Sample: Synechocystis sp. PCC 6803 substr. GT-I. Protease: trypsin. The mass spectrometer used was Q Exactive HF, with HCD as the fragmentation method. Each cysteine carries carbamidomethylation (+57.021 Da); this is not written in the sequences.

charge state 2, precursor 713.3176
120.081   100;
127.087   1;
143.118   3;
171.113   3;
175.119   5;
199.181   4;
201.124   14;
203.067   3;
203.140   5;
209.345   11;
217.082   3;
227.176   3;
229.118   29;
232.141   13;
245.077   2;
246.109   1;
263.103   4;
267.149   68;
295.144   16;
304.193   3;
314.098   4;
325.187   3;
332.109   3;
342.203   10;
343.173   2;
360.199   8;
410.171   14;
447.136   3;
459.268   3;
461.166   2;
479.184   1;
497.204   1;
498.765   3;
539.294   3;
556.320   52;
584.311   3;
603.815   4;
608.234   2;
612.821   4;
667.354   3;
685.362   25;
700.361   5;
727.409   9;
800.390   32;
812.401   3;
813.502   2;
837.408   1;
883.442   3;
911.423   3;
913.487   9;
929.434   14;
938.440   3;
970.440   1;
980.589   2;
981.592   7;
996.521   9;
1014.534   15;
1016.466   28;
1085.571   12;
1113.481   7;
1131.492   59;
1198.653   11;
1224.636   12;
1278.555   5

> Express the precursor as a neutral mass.
1424.621 Da = 2 × (m/z − 1.00728).

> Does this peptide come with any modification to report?
No.

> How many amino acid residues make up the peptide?
The peptide is 12 residues long.

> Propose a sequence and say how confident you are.
FFDSEDEPVQGR 0.99

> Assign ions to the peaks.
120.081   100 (Imm-F);
127.087   1 (unknown);
143.118   3 (unknown);
171.113   3 (unknown);
175.119   5 (y1);
199.181   4 (unknown);
201.124   14 (unknown);
203.067   3 (internal DS);
203.140   5 (unknown);
209.345   11 (unknown);
217.082   3 (internal SE);
227.176   3 (unknown);
229.118   29 (unknown);
232.141   13 (y2);
245.077   2 (internal ED);
246.109   1 (unknown);
263.103   4 (internal FD);
267.149   68 (a2);
295.144   16 (b2);
304.193   3 (unknown);
314.098   4 (internal DSE-18);
325.187   3 (internal PVQ);
332.109   3 (internal DSE);
342.203   10 (unknown);
343.173   2 (y3-17);
360.199   8 (y3);
410.171   14 (b3);
447.136   3 (internal DSED);
459.268   3 (y4);
461.166   2 (unknown);
479.184   1 (unknown);
497.204   1 (b4);
498.765   3 (unknown);
539.294   3 (y5-17);
556.320   52 (y5);
584.311   3 (unknown);
603.815   4 (unknown);
608.234   2 (b5-18);
612.821   4 (unknown);
667.354   3 (y6-18);
685.362   25 (y6);
700.361   5 (unknown);
727.409   9 (unknown);
800.390   32 (y7);
812.401   3 (unknown);
813.502   2 (unknown);
837.408   1 (unknown);
883.442   3 (unknown);
911.423   3 (y8-18);
913.487   9 (unknown);
929.434   14 (y8);
938.440   3 (unknown);
970.440   1 (unknown);
980.589   2 (unknown);
981.592   7 (unknown);
996.521   9 (unknown);
1014.534   15 (unknown);
1016.466   28 (y9);
1085.571   12 (unknown);
1113.481   7 (y10-18);
1131.492   59 (y10);
1198.653   11 (unknown);
1224.636   12 (unknown);
1278.555   5 (y11)
Probably co-isolated: VELATGRPGTNAGLA (2+), giving y2 203.140, b2 229.118, b3 342.203, y8 700.361, b7 727.409, y10 913.487, y11 1014.534, y12 1085.571, y13 1198.653, b13 1224.636